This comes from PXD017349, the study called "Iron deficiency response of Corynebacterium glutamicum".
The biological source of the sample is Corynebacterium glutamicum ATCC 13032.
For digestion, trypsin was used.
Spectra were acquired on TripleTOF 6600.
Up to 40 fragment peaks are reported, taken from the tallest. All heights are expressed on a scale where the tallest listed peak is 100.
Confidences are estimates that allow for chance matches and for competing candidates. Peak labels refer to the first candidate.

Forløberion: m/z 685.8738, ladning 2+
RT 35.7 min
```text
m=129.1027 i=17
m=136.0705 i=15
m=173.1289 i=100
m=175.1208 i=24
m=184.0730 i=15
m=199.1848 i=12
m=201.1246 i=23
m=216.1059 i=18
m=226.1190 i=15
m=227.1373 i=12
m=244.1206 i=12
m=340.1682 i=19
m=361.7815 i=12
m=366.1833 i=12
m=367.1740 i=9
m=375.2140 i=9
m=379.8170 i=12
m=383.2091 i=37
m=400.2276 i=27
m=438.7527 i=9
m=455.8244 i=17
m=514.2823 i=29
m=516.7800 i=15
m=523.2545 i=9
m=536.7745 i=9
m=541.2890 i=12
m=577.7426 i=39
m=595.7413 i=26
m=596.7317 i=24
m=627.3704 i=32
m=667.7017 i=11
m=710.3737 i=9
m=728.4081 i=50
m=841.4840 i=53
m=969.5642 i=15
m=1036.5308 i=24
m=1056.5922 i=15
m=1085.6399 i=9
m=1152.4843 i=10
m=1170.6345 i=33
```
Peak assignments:
mz,ion
175.1208,y1
400.2276,y3
514.2823,y4
627.3704,y5
728.4081,y6
841.4840,y7
969.5642,y8
1056.5922,y9
1170.6345,y10
201.1246,b2
383.2091,y3-NH3
173.1289,a2
226.1190,int(PQ)
Proposed sequence: TVNSQLTLNPQR (confidence 99%)
PTMs: none; Molecular formula: C57H99N19O20; Theoretical neutral mass: 1369.7314 Da; Precursor error: +1.2 ppm; Matched intensity: 53%; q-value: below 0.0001; From protein: M18 family aminopeptidase (Cgl1499, Q8NQD6); Location: 173-184; Species: Corynebacterium glutamicum; Measured neutral mass: 1369.733 Da; Stretches of unproven order: T1-V2, P10-Q11